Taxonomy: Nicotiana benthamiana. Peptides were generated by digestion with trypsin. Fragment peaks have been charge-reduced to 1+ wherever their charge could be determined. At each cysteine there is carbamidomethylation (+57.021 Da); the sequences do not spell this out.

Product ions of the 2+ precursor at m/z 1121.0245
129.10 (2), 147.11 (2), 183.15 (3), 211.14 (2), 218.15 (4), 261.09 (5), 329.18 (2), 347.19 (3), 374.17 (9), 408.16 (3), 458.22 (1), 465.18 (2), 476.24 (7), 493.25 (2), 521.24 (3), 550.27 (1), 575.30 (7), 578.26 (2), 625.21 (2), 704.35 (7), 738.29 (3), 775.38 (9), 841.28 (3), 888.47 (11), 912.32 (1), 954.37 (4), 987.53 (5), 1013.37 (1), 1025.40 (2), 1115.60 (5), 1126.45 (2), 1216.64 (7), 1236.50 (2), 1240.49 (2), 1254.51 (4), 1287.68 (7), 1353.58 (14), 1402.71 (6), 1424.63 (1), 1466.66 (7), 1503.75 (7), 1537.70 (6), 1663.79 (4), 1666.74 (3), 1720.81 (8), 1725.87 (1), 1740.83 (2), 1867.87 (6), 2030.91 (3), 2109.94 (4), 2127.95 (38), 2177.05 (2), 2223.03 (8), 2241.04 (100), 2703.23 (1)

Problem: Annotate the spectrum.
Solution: 147.11 (y1 +K), 218.15 (y2 +A), 347.19 (y3 +E), 476.24 (y4 +E), 575.30 (y5 +V), 704.35 (y6 +E), 775.38 (y7 +A), 888.47 (y8 +L), 987.53 (y9 +V), 1115.60 (y10 +Q), 1216.64 (y11 +T), 1287.68 (y12 +A), 1402.71 (y13 +D), 1503.75 (y14 +T), 1663.79 (y15 +C), 1720.81 (y16 +G), 1867.87 (y17 +F), 2030.91 (y18 +M(diox)), 2127.95 (y19 +P), 211.14 (b2 +LP), 374.17 (b3 +M(diox)), 521.24 (b4 +F), 578.26 (b5 +G), 738.29 (b6 +C), 954.37 (b8 +TD), 1025.40 (b9 +A), 1126.45 (b10 +T), 1254.51 (b11 +Q), 1353.58 (b12 +V), 1466.66 (b13 +L), 1537.70 (b14 +A), 1666.74 (b15 +E), 129.10 (y1-18), 329.18 (y3-18), 458.22 (y4-18), 2109.94 (y19-18), 1236.50 (b11-18), 183.15 (a2), 493.25 (a4), 550.27 (a5), 2241.04 (precursor), 261.09 (int(PM(diox))), 408.16 (int(PM(diox)F)), 465.18 (int(PM(diox)FG)), 625.21 (int(PM(diox)FGC))

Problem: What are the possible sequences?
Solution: LPM(diox)FGCTDATQVLAEVEEAK
P(correct): 0.90

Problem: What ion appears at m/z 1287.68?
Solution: You are looking at y12 at m/z 1287.68, which corresponds to the last 12 residues (ATQVLAEVEEAK), charge 1+.